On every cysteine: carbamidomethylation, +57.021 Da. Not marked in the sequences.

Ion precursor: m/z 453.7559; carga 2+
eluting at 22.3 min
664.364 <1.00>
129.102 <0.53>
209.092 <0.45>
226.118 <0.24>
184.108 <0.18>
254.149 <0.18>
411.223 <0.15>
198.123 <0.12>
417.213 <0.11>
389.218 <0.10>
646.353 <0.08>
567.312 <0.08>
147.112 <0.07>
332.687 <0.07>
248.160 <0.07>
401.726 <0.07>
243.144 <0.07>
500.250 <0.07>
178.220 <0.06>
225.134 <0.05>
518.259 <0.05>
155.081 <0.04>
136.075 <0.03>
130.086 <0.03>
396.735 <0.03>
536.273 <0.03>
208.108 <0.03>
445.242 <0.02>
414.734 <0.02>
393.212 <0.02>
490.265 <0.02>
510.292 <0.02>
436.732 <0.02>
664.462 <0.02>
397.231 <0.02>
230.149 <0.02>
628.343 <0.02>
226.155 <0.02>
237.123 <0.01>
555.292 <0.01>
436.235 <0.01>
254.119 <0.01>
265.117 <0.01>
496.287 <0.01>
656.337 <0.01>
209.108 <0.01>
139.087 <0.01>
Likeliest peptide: NKPGVYTK
Chance of being right: 90%
Mods: none
Chemical formula: C41H67N11O12
Calculated mass: 905.4971 Da
Measured neutral mass: 905.497 Da
Order not fixed by the main ion series: none
What each peak is:
129.102: y(1)-H2O
130.086: y(1)-NH3
136.075: Y immonium
147.112: y(1)
155.081: internal PG
225.134: b(2)-H2O
226.118: b(2)-NH3
226.155: internal KP
230.149: y(2)-H2O
237.123: internal YT-CO
243.144: b(2)
248.160: y(2)
254.149: internal PGV
265.117: internal YT
332.687: y(6)++
393.212: y(3)-H2O
396.735: y(7)++
411.223: y(3)
417.213: internal PGVY
445.242: precursor-NH3++
496.287: b(5)
510.292: y(4)
518.259: internal PGVYT
567.312: y(5)
646.353: y(6)-H2O
664.364: y(6)

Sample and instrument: Source organism: Homo sapiens. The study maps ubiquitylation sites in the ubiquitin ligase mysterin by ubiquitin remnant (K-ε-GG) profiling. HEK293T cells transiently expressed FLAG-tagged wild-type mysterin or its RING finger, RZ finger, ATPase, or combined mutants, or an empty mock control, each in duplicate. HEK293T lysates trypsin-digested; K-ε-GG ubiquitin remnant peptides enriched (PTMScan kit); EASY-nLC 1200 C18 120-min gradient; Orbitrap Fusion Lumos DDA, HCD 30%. Conditions of this sample: strain: HEK293T; material: cells; genotype: mysterin RZ finger mutant (H4509A) overexpression; extract: K-ε-GG ubiquitin remnant peptide enrichment. The digesting enzyme was trypsin. Spectra were recorded on Orbitrap Fusion Lumos using HCD fragmentation.